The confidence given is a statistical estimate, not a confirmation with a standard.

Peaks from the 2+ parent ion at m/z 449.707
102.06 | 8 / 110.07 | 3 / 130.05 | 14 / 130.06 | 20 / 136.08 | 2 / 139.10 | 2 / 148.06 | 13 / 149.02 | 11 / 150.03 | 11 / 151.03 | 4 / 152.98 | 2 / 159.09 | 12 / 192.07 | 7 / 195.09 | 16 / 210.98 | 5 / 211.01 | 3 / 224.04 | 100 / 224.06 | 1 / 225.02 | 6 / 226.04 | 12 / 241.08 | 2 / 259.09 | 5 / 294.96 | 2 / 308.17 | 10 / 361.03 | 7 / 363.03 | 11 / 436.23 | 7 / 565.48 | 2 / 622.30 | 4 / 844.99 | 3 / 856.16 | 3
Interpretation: GHIQWEE
Est. probability: 98%
Formula: C40H55N11O13 | Calculated monoisotopic mass: 897.3981 Da | Intensity explained: 30% | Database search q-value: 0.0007 | From protein: Probable phosphatase YqeG (yqeG, P54452) | Residues: 166-172 | Organism: Bacillus subtilis | Neutral mass: 897.399 Da
Identified fragments: 102.06: imm E, 110.07: imm H, 130.05: y1-H2O, 148.06: y1, 159.09: imm W, 195.09: b2, 259.09: y2-H2O, 308.17: b3, 436.23: b4, 622.30: b5

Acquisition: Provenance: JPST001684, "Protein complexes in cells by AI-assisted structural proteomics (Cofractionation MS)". Taxon: Bacillus subtilis subsp. subtilis str. 168. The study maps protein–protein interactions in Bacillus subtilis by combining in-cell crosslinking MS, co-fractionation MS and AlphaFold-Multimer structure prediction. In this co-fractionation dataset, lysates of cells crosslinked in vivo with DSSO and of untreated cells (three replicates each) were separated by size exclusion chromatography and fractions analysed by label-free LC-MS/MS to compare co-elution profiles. Sample details: strain: 168. enzyme=trypsin. MS used: Q Exactive.